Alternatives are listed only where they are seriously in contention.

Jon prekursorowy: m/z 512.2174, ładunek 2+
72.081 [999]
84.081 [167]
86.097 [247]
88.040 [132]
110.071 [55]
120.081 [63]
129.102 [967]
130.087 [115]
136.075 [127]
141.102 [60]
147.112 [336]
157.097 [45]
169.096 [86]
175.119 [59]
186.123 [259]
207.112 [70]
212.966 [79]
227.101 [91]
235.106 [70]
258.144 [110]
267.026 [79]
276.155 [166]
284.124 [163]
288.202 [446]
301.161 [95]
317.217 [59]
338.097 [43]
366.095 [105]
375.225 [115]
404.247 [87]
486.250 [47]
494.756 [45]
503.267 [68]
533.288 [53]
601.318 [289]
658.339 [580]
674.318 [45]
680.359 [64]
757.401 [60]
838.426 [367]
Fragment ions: y1 (147.112), y2 (276.155), y3 (375.225), y5 (601.318), y5++ (301.161), y6 (658.339), y7 (757.401), b2 (267.026), b3 (366.095), y1-H2O (129.102), y1-NH3 (130.087), y2-H2O (258.144), y4-H2O (486.250), a1 (88.040), a3 (338.097), int(VG) (157.097), int(PE) (227.101), int(GPE) (284.124), Imm-V (72.081), Imm-K-NH3 (84.081)
Call: DC[Trioxidation]VGPEVEK [90%]
PTMs: trioxidation on C2; Elemental formula: C40H66N10O19S; Monoisotopic mass: 1022.4226 Da; Precursor error: -2.3 ppm; Backbone bonds with an ion: 6 of 8; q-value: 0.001; Measured neutral mass: 1022.420 Da

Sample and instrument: Sample species: Bos taurus. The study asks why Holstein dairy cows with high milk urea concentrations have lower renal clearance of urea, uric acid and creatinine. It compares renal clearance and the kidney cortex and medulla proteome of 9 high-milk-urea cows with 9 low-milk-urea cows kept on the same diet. Conditions of this sample: strain: German Holstein; material: kidney cortex and medulla; medium: total mixed ration, 15% crude protein. The enzyme used for digestion was trypsin. MS used: Q Exactive HF.